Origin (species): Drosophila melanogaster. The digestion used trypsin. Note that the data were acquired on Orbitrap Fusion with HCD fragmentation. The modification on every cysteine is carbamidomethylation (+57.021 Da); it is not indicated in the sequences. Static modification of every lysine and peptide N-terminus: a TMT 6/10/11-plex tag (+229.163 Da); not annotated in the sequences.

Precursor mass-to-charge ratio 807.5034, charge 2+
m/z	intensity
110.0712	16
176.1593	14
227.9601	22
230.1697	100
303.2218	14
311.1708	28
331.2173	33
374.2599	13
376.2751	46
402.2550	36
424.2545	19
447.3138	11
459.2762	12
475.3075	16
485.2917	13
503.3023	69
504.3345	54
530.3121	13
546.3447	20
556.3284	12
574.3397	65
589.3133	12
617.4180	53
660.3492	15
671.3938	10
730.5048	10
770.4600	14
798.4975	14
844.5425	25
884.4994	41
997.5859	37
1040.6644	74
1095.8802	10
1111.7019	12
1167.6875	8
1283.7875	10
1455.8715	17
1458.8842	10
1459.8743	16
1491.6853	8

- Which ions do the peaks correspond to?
  376.28,y1
447.31,y2
504.33,y3
617.42,y4
730.50,y5
844.54,y6
1040.66,y8
1111.70,y9
1283.79,y11
331.22,b1
402.26,b2
503.30,b3
574.34,b4
671.39,b5
770.46,b6
884.50,b7
997.59,b8
1167.69,b10
485.29,b3-18
556.33,b4-18
303.22,a1
374.26,a2
475.31,a3
546.34,a4
798.50,parent-18^2
311.17,internal-PVN
424.25,internal-PVNI
230.17,cleaved tag

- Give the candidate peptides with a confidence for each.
  TATAPVNILGAK
Match probability: 99%

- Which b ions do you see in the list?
  b1, b2, b3, b4, b5, b6, b7, b8 and b10.

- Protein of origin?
  Karst, isoform E (kst, A8JNJ6), residues 3849 to 3860.

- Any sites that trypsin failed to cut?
  No missed cleavages.